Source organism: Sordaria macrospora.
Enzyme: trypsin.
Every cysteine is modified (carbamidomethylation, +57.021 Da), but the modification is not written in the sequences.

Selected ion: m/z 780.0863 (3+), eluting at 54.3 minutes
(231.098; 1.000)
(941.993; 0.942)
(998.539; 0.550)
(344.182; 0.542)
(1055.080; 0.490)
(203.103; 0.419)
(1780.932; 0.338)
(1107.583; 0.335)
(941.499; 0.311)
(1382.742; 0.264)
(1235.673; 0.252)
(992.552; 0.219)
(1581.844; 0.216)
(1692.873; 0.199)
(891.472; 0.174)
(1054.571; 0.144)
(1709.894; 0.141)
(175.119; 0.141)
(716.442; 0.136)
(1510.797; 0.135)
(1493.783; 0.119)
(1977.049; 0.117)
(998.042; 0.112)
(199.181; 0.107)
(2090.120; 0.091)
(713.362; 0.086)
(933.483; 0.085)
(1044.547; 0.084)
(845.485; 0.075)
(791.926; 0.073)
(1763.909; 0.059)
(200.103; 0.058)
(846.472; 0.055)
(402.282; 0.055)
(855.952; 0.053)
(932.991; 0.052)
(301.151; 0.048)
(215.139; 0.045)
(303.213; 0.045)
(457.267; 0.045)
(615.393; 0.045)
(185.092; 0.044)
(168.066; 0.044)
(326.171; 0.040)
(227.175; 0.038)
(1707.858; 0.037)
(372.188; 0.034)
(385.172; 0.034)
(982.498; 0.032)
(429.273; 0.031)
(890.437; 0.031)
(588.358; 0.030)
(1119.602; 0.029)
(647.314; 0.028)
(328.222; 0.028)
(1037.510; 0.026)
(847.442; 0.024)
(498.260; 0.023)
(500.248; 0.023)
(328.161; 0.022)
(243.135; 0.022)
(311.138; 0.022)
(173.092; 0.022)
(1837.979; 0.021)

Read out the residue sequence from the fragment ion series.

Precursor m/z 780.0863, charge 3+, neutral mass 2337.237 Da.

y series, read from the C-terminus, beginning at water plus a proton (19.018):
y1 175.119: +156.101 = R
y2 303.213: +128.094 = K
y3 402.282: +99.069 = V
y5 615.393: +213.111 = a gap (could be G + R, or N + V, in either order)
y6 716.442: +101.049 = T
y7 845.485: +129.043 = E
y8 992.552: +147.067 = F
y9 1107.583: +115.031 = D
y10 1235.673: +128.090 = K
y11 1382.742: +147.069 = F
y12 1510.797: +128.055 = Q
y13 1581.844: +71.047 = A
y14 1709.894: +128.050 = Q
y15 1780.932: +71.038 = A
Spacing between the final y ion and MH+: 557.31 = residues not identified by this step

b ions read from the N-terminal end; the starting point is a proton (1.007):
b2 231.098: +230.091 = a gap (could be E + T, or M + V, in either order)
b3 344.182: +113.084 = L/I
b4 457.267: +113.085 = L/I

From b 457.267, y 1780.932 and the neutral mass: 101.05 = T

Together the steps give <gap 230.091>LLTAQAQFKDFET<gap 213.111>VKR, with each open stretch written as its mass. Mass does not tell L from I, so L stands for either.

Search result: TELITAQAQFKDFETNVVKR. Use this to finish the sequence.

230.091: TE, 230.090 by calculation
213.111: NV, 213.111 by calculation
Total: 2337.233 Da calculated, 2337.237 Da from the precursor.

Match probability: 0.99
Fragment ions:
231.098 → b2
344.182 → b3
203.103 → a2
1780.932 → y15
1107.583 → y9
941.499 → y16++
1382.742 → y11
1235.673 → y10
992.552 → y8
1581.844 → y13
1692.873 → y14-NH3
1054.571 → y18++
1709.894 → y14
175.119 → y1
716.442 → y6
1510.797 → y12
1977.049 → y17-H2O
998.042 → y17++
199.181 → internal-LI-CO
845.485 → y7
1763.909 → y15-NH3
200.103 → internal-AQ
402.282 → y3
301.151 → internal-TAQ
215.139 → internal-IT
303.213 → y2
457.267 → b4
615.393 → y5
326.171 → b3-H2O
227.175 → internal-LI
372.188 → internal-TAQA
429.273 → a4
328.222 → internal-LIT
328.161 → internal-QAQ
243.135 → internal-EL
173.092 → internal-TA